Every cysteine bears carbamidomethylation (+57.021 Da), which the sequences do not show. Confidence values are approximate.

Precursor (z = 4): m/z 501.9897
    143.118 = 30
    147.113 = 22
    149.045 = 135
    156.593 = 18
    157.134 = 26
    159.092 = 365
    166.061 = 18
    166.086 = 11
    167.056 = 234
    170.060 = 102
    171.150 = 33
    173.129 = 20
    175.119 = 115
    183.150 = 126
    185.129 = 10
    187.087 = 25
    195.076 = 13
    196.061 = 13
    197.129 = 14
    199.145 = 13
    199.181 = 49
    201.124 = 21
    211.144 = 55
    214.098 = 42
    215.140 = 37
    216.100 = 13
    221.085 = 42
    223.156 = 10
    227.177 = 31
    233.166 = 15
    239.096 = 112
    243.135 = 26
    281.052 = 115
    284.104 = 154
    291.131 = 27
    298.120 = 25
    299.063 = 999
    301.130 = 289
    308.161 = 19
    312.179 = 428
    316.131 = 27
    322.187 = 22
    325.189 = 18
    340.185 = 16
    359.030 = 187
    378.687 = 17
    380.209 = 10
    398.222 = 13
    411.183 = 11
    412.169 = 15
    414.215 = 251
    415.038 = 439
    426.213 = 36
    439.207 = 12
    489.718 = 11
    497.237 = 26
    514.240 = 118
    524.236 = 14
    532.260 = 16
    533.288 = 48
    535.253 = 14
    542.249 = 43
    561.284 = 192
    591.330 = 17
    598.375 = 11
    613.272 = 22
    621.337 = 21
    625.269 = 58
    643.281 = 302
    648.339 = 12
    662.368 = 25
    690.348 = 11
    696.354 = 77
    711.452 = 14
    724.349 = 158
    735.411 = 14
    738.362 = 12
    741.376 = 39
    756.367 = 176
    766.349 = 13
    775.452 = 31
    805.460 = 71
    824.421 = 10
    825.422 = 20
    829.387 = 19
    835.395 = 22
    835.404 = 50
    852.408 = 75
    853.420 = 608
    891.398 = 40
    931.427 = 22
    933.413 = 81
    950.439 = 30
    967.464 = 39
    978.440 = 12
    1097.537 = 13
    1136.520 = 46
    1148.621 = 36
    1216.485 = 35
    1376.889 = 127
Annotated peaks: 156.593 = y2^2+ | 159.092 = immonium W | 175.119 = y1 | 183.150 = internal PL-28 | 211.144 = internal PL | 215.140 = internal LE-28 | 243.135 = internal LE | 301.130 = b2 | 312.179 = y2 | 325.189 = internal NPL | 378.687 = y6^2+ | 398.222 = internal HLF | 414.215 = b3 | 514.240 = y4 | 533.288 = a4 | 542.249 = internal PLESD | 561.284 = b4 | 625.269 = y5-18 | 643.281 = y5 | 696.354 = a5 | 724.349 = b5 | 738.362 = y6-18 | 756.367 = y6 | 835.404 = y7-18 | 852.408 = b6 | 853.420 = y7 | 950.439 = y8-17 | 967.464 = y8 | 1136.520 = y9-17
Possible sequences:
- YHLFYQWNPLESDHR: confident, 99%
Chemical formula: C94H125N25O25 | Theoretical neutral mass: 2003.9278 Da | Share of listed intensity explained: 49% | Backbone bonds with an ion: 12 of 14 | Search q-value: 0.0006 | Neutral mass: 2003.930 Da

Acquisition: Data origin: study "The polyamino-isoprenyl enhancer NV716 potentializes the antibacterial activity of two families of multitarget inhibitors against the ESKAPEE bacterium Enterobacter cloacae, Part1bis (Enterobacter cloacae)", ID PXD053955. The biological source of the sample is Enterobacter cloacae. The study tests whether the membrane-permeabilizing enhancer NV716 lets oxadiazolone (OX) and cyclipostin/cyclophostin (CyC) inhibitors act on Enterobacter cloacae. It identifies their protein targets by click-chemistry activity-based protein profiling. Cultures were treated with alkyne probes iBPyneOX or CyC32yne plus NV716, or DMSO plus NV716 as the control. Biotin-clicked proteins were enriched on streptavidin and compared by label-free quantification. The sample: strain: ATCC 23355; material: cell lysate; extract: streptavidin enrichment of click-labelled proteins. The peptides result from digestion with trypsin. The data come from Q Exactive Plus. Note that fragments of known charge are reported as if singly charged.